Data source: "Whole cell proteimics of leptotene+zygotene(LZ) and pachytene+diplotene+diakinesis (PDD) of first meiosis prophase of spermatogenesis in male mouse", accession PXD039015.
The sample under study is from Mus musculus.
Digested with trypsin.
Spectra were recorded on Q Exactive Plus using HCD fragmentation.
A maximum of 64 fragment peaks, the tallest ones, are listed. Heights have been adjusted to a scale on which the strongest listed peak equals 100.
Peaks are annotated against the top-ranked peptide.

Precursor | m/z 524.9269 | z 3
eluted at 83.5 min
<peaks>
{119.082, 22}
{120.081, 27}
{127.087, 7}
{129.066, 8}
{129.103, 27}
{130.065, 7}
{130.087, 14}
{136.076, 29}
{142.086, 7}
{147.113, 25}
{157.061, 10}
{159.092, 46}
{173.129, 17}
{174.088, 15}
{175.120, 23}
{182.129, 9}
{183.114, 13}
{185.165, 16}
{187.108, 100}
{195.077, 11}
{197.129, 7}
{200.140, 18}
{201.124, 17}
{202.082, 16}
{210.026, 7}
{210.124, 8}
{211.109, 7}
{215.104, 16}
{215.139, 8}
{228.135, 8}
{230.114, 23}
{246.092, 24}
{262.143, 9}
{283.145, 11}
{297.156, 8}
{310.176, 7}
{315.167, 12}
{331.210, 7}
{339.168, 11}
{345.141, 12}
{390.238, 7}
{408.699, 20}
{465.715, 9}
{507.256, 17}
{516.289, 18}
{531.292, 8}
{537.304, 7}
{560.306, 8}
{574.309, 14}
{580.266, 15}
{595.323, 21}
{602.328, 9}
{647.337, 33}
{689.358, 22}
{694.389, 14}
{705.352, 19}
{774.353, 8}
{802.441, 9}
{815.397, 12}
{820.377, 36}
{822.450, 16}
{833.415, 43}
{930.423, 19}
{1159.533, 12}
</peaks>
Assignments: y3-NH3²⁺ 187.108 | imm Y 136.076 | imm F 120.081 | y1-H2O 129.103 | y1 147.113 | y7 930.423 | b2 202.082 | y9²⁺ 580.266 | a2 174.088 | y1-NH3 130.087 | internal-TQD 345.141 | y9 1159.533 | b3 315.167 | y6 815.397 | y2 262.143 | y7²⁺ 465.715 | b3-H2O 297.156 | y4 537.304 | y3 390.238
Match: NSLVTQDDYFKDK
Estimated confidence: near certain, 99%
PTMs: none
Elemental formula: C69H105N17O25
Intensity explained: 35%
Bond coverage: 9 of 12
Protein: Deleted in azoospermia-like (Dazl, Q64368)
Location: 268-280
Protein's organism: Mus musculus
Observed mass: 1571.759 Da
Residues whose order the peaks leave open: N1-S2, T5-Q6, D8-Y9